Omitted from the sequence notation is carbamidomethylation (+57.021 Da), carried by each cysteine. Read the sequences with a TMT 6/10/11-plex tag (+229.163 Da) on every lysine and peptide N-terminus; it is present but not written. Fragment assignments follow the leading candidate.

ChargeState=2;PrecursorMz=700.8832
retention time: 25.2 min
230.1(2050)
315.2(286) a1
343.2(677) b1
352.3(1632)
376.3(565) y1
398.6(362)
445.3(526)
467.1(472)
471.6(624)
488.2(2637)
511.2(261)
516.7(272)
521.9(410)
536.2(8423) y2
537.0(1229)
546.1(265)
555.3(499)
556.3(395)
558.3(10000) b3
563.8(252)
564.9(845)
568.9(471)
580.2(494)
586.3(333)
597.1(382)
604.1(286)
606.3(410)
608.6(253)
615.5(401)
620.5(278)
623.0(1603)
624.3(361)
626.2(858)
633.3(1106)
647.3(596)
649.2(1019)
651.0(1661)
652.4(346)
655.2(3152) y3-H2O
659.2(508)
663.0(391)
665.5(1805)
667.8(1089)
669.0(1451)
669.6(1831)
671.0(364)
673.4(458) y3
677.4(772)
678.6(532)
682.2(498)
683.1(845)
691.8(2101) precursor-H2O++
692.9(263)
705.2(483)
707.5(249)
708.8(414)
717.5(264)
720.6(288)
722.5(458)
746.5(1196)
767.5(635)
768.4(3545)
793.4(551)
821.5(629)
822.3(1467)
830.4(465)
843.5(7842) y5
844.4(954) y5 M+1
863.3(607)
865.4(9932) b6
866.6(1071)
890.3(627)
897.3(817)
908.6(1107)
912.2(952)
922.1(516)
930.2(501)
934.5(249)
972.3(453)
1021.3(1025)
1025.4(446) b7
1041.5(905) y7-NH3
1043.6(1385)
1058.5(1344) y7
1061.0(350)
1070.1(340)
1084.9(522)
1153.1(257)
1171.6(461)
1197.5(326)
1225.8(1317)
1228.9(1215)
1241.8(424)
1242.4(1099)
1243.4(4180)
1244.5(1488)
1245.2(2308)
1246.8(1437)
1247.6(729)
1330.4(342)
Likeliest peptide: IQSLGDCK + a sodium ion in place of a proton (+21.982 Da) (site open), fairly high
Source protein: Alanine--tRNA ligase, cytoplasmic (Aars1, Q8BGQ7) | Protein positions: 397-404 | Protein's organism: Mus musculus | Precursor neutral mass: 1399.752 Da

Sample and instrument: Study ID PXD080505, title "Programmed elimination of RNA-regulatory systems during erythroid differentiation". The study's record names Homo sapiens and Mus musculus. Sample details: material: sorted blood reticulocytes; method: TMT multiplexed, SPS-MS3 with FAIMS; fraction: BPRP fraction 09. The protease here was trypsin. Fragmentation = CID. Expect fragment mass errors of up to 0.5 m/z.